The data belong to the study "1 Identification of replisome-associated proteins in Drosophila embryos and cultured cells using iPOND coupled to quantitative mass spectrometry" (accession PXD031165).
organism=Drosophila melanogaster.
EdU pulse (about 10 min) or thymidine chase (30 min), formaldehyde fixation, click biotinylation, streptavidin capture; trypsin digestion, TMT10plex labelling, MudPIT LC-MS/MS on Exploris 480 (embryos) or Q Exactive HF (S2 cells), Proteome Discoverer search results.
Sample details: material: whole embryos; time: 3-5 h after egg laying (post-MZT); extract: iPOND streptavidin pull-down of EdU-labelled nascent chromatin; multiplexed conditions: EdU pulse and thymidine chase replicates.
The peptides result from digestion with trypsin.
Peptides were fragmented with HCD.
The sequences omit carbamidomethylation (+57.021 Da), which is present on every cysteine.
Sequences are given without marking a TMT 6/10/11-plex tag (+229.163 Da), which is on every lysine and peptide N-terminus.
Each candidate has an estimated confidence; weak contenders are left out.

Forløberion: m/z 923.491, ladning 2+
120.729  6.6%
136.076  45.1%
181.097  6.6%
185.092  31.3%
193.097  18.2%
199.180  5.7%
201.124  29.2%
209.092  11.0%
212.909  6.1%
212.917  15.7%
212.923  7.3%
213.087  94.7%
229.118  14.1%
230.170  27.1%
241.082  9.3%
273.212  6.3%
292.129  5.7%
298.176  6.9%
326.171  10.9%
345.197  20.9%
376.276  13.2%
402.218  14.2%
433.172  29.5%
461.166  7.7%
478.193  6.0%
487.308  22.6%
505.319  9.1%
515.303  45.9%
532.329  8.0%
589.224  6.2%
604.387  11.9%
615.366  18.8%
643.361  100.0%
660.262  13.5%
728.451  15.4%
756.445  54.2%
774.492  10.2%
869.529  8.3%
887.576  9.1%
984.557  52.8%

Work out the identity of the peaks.
b1 345.197; b2 402.218; b3 515.303; b4 643.361; b5 756.445; b6 869.529; b7 984.557; a3 487.308; a4 615.366; a5 728.451; int. PDI 326.171; whole tag 230.170

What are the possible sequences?
DGLQLIDLEEPDIF - high, 98%